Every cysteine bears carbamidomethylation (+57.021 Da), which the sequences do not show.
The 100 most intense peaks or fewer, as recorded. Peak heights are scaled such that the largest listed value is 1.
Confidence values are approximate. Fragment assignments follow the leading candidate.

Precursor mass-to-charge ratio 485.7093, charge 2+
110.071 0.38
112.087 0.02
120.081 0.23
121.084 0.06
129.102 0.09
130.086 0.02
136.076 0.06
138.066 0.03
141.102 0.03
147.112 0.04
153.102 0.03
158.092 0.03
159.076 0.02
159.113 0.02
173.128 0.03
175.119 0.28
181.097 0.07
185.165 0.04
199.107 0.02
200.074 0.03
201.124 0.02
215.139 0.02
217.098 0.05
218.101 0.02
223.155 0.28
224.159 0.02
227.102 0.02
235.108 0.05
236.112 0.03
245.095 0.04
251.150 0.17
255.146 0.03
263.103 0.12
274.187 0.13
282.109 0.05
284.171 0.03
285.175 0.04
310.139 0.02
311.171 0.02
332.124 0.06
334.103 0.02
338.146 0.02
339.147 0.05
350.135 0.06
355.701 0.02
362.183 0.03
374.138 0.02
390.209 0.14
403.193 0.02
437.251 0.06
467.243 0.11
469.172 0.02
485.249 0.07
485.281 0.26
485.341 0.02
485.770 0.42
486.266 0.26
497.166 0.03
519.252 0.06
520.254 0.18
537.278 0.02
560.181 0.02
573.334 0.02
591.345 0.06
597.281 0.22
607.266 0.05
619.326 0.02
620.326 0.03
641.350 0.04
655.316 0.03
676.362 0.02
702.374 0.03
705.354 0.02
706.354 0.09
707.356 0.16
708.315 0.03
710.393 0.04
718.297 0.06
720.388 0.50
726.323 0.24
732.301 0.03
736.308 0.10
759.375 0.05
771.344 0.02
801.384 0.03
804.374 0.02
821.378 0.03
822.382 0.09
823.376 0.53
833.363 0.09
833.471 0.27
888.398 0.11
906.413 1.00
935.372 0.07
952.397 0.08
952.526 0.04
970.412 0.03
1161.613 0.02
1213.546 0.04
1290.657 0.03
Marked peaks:
y1 175.119
y2 274.187
y3 437.251
y4 597.281
y5 726.323
y6 823.376
b2 245.095
b3 374.138
y1-NH3 158.092
y5-H2O 708.315
b2-CH4SO 181.097
b3-CH4SO 310.139
b6-CH4SO 732.301
a2 217.098
p 970.412
R-NH3 immonium 112.087
Y immonium 136.076
a2+i 218.101
Top candidate: M[Oxidation]PECYVR - 0.99
Formula: C40H63N11O13S2 | Error: -0.8 ppm | Share of listed intensity explained: 21% | Order not fixed by the main ion series: none

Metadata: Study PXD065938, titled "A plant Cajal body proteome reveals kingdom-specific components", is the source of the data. Organism: Nicotiana benthamiana. Sample conditions: material: leaf nuclear fractions and isolated Cajal bodies; extract: fluorescence-activated sorted nuclei and particles, crosslink reversed; method: label-free, Orbitrap Exploris 480, top20 HCD; pooled peak list. The peptides come from proteins digested with trypsin. These are deconvoluted peaks, so an ion of higher charge, the precursor included, can appear at its 1+ m/z.